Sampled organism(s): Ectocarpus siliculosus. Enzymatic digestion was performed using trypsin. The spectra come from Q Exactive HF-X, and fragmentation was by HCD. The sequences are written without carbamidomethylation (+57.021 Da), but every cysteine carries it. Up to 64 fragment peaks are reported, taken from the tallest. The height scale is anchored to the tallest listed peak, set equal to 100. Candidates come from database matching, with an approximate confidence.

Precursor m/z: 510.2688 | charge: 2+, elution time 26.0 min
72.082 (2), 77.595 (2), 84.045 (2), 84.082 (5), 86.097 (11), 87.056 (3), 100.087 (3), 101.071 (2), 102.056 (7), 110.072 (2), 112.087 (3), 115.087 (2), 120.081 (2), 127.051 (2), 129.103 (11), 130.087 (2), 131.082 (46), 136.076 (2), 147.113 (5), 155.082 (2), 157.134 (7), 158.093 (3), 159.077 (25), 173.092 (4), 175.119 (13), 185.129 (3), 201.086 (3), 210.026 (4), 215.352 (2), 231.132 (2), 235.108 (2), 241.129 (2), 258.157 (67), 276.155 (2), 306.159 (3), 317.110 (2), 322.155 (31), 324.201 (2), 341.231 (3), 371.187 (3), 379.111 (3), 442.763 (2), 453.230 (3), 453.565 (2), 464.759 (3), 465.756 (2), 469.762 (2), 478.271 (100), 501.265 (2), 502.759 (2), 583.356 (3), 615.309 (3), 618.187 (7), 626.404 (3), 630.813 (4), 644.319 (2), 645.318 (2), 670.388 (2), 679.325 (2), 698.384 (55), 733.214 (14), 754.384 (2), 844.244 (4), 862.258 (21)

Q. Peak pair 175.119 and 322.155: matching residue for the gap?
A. Delta = 147.036; match: methionine (M) with oxidation (residue mass 147.035).

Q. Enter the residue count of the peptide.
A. It contains 8 residues.

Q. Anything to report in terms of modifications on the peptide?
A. Affirmative: oxidation on M7.

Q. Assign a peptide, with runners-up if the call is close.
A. ALRLEDM(+15.99)R
ID confidence: near certain

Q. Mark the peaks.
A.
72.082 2 none
77.595 2 none
84.045 2 imm. E-H2O
84.082 5 none
86.097 11 imm. L/I
87.056 3 none
100.087 3 none
101.071 2 none
102.056 7 imm. E
110.072 2 none
112.087 3 imm. R-NH3
115.087 2 none
120.081 2 none
127.051 2 none
129.103 11 none
130.087 2 none
131.082 46 none
136.076 2 none
147.113 5 none
155.082 2 none
157.134 7 a2+
158.093 3 y1-NH3+
159.077 25 none
173.092 4 none
175.119 13 y1+
185.129 3 b2+
201.086 3 none
210.026 4 none
215.352 2 none
231.132 2 none
235.108 2 none
241.129 2 none
258.157 67 y2-CH4SO+
276.155 2 none
306.159 3 none
317.110 2 none
322.155 31 y2+
324.201 2 b3-NH3+
341.231 3 b3+
371.187 3 none
379.111 3 none
442.763 2 none
453.230 3 none
453.565 2 none
464.759 3 none
465.756 2 none
469.762 2 none
478.271 100 p-CH4SO++
501.265 2 p-H2O++
502.759 2 none
583.356 3 b5+
615.309 3 y5-CH4SO+
618.187 7 none
626.404 3 none
630.813 4 none
644.319 2 none
645.318 2 none
670.388 2 a6+
679.325 2 none
698.384 55 b6+
733.214 14 none
754.384 2 none
844.244 4 none
862.258 21 none

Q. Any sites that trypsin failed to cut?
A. n = 1; after R3.

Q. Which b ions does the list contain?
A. b2, b3, b5 and b6.

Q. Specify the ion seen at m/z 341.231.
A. The peak at m/z 341.231 is assigned to b3+, which represents the first 3 residues (ALR), charge 1+.

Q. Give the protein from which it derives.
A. Ribulose bisphosphate carboxylase large chain (rbcL, P24313), residues 136 to 143.